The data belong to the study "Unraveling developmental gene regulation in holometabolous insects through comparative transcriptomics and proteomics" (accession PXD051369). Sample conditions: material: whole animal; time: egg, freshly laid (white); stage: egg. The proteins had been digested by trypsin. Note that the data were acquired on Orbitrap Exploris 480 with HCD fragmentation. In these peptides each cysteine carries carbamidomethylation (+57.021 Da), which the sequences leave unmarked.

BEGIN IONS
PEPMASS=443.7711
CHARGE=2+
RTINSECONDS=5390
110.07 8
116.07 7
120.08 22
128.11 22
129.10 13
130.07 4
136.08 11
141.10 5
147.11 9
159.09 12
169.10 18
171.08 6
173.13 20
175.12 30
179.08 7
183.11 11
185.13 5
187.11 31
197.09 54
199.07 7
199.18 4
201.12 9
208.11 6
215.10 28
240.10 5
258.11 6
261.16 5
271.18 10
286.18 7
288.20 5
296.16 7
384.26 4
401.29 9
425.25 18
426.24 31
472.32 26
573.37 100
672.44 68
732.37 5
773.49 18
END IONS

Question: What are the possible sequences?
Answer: (ac)-ATVTALLR
Confidence: strong

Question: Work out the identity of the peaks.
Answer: 173.13 (int. TV-CO), 175.12 (y1), 183.11 (int. TV-H2O), 185.13 (int. AL), 187.11 (a2), 197.09 (b2-H2O), 201.12 (int. TV), 215.10 (b2), 271.18 (y2-NH3), 286.18 (a3), 288.20 (y2), 296.16 (b3-H2O), 384.26 (y3-NH3), 401.29 (y3), 472.32 (y4), 573.37 (y5), 672.44 (y6), 773.49 (y7)

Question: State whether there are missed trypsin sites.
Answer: No, none.

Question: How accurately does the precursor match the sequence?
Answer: The computed m/z is 443.7715; the error is therefore -0.8 ppm.